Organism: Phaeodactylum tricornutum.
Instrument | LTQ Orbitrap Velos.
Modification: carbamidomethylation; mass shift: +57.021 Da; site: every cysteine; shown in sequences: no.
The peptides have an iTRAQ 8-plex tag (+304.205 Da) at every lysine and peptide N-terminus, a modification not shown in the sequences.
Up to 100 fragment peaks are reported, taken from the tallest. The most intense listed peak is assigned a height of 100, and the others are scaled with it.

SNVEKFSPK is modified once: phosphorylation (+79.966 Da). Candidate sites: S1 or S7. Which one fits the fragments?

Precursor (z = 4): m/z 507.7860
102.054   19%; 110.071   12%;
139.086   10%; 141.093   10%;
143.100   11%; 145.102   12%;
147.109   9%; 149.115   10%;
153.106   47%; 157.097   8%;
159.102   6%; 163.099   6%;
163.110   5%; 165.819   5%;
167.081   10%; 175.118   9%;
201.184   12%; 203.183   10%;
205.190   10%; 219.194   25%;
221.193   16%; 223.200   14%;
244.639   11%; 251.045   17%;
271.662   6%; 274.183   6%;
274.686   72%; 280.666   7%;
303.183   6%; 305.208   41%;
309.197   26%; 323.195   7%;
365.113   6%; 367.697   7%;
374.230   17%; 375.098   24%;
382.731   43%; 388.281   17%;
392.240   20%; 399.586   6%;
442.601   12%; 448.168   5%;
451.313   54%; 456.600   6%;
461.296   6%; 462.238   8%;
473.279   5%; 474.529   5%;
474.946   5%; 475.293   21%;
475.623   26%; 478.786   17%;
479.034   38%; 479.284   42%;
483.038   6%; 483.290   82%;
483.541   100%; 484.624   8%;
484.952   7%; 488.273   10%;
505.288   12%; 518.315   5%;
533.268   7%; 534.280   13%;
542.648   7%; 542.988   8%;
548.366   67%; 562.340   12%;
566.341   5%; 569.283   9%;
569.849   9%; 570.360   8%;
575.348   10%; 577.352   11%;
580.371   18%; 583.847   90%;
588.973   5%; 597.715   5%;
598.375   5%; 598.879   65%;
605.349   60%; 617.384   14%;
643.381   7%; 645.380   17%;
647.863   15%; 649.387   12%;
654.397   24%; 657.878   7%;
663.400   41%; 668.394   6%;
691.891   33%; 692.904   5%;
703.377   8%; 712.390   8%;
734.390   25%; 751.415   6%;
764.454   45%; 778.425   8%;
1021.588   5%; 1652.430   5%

Position of the modification: S7. Written out: SNVEKFS[Phospho]PK. Looking at b5^2 at 583.847, b3 at 605.349 and b4 at 734.390, the match is with S7, not with S1.

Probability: 99%
Annotation: 451.313 = y1, 548.366 = y2, 274.686 = y2^2, 647.863 = y5^2, 712.390 = y6^2, 392.240 = b1, 605.349 = b3, 734.390 = b4, 583.847 = b5^2, 617.384 = y3-H3PO4, 309.197 = y3-H3PO4^2, 764.454 = y4-H3PO4, 382.731 = y4-H3PO4^2, 598.879 = y5-H3PO4^2, 663.400 = y6-H3PO4^2, 703.377 = y6-H2O^2, 488.273 = b2-H2O, 691.891 = b7-H3PO4^2, 577.352 = a3, 483.290 = p-H3PO4^4, 562.340 = internal EK, 580.371 = internal KF, 102.054 = immonium E, 305.208 = intact tag, 483.541 = p-H3PO4^4 13C